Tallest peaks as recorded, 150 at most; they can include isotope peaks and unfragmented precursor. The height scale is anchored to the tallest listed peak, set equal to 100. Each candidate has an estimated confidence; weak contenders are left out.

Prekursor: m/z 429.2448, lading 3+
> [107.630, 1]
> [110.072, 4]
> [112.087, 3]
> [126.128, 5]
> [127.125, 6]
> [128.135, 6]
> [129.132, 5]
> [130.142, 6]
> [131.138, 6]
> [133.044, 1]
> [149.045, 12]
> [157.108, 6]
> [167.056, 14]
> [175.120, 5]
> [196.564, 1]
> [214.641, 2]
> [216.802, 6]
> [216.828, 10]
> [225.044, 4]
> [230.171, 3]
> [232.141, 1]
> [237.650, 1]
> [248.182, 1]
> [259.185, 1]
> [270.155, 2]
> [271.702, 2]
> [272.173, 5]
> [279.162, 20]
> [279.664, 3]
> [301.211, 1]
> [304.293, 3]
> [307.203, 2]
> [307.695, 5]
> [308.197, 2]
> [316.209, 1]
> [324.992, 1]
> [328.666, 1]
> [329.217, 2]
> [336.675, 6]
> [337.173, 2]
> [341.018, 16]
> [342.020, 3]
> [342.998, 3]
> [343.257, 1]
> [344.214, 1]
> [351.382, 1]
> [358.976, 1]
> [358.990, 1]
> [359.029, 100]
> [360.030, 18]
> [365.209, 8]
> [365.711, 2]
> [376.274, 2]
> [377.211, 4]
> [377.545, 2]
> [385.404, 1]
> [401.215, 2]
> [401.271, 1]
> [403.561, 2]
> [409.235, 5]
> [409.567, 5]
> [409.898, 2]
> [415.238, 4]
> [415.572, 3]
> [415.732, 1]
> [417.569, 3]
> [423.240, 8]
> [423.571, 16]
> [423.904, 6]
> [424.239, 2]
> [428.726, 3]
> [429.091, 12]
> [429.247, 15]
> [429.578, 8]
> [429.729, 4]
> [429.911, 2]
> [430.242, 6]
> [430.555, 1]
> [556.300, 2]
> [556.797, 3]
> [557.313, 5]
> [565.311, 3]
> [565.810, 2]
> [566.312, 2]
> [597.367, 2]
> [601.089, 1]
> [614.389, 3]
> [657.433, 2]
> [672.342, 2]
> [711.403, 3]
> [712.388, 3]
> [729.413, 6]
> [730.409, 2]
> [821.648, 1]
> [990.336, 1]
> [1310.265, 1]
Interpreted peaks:
y(1) +R: 175.120
y(2) +P: 272.173
y(3)²⁺ +R: 214.641
y(4) +E: 557.313
y(4)²⁺: 279.162
y(5) +D: 672.342
y(5)²⁺: 336.675
b(1) +(+229.16)-L: 343.257
b(3) +RD: 614.389
b(3)²⁺: 307.695
b(4) +D: 729.413
b(4)²⁺: 365.209
b(7)²⁺ +ERP: 556.300
y(1)-H2O: 157.108
y(4)-H2O²⁺: 270.155
b(3)-NH3: 597.367
b(4)-H2O: 711.403
b(4)-NH3: 712.388
prec-H2O³⁺: 423.240
prec-NH3³⁺: 423.571
prec³⁺: 429.247
R-NH3 immonium: 112.087
cleaved tag: 230.171
tag reporter: 126.128
tag reporter: 127.125
tag reporter: 128.135
tag reporter: 129.132
tag reporter: 130.142
tag reporter: 131.138
y(4)²⁺ iso1: 279.664
b(3)²⁺ iso1: 308.197
y(5)²⁺ iso1: 337.173
b(4)²⁺ iso1: 365.711
prec-NH3³⁺ iso1: 423.904
prec-NH3³⁺ iso2: 424.239
prec³⁺ iso1: 429.578
prec³⁺ iso2: 429.911
Peptide call: (+229.16)-LRDDERPR (99%)
Formula: C50[13C]4H93N18[15N]O17
Monoisotopic mass: 1284.7101 Da
Precursor error: +1.9 ppm
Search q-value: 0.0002
Taxon: Rattus norvegicus
Neutral mass: 1284.713 Da

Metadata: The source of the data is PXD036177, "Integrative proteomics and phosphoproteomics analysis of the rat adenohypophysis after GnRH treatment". The sample was taken from Rattus norvegicus. Recorded for this sample: material: adenohypophysis; multiplexed conditions: negative control and GnRH (gonadorelin) treated. Digestion was done with trypsin. MS2 spectra: HCD, acquired on Q Exactive HF.